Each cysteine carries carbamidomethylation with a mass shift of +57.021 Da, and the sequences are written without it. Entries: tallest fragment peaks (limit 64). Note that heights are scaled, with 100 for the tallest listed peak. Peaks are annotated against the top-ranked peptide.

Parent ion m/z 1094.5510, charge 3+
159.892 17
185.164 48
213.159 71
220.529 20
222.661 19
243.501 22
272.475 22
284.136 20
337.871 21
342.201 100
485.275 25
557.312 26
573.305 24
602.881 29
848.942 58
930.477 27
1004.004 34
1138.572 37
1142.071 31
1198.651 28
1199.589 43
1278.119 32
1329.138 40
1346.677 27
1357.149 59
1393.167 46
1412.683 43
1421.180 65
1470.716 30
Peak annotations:
y4	557.312
y8^2	485.275
y15^2	848.942
y16^2	930.477
y17^2	1004.004
y19^2	1142.071
y22^2	1278.119
y24^2	1357.149
y26^2	1421.180
y27^2	1470.716
b2	213.159
b3	342.201
a2	185.164
Leading candidate: VLEVGAGTGTNFEFYPSTVDEVVAIEPERR
Confidence in the match: high
Modified residues: none; Precursor mass error: +1.8 ppm; Explained intensity: 57%; Bonds covered: 11 of 29; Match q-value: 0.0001; Precursor neutral mass: 3280.631 Da; Residues whose order the peaks leave open: V1-L2, G5-A6, G7-T8, G9-N11, F12-E13, P16-V22, V23-E26, P27-R30

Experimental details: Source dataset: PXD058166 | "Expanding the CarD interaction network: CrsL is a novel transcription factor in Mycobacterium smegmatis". Taxonomy: Mycolicibacterium smegmatis. Recorded for this sample: material: cells; genotype: ApeB-FLAG; treatment: anhydrotetracycline induction; dose: 10 ng/mL anhydrotetracycline; time: stationary phase (24 h); medium: Middlebrook 7H9 with 0.2% glycerol and 0.05% Tween 80; extract: anti-FLAG immunoprecipitation eluate. Digestion was done with trypsin. Setup: Orbitrap Fusion Lumos, HCD.